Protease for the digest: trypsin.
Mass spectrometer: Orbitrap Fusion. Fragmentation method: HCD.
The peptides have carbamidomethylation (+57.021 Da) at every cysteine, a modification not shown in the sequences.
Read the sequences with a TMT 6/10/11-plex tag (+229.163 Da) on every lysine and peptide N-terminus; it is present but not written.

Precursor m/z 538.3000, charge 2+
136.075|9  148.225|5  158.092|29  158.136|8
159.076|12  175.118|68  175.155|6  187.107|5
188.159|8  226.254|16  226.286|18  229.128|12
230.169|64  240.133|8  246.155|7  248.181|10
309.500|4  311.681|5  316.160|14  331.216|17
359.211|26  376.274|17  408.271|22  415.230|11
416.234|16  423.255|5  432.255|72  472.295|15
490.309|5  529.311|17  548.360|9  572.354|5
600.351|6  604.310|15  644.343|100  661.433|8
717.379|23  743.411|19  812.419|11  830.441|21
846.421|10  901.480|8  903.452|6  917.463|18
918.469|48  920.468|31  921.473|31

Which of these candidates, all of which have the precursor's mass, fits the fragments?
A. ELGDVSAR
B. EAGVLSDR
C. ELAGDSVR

Candidate A, ELGDVSAR.

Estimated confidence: near certain
Identified fragments:
ion	m/z
y1-NH3	158.092
int(SA)	159.076
y1	175.118
int(VS)	187.107
y2-NH3	229.128
tag ion	230.169
y2	246.155
y3-NH3	316.160
a1	331.216
b1	359.211
y4-NH3	415.230
y4	432.255
b2	472.295
b3	529.311
b4	644.343
y7	717.379
b5	743.411
b6	830.441
b7	901.480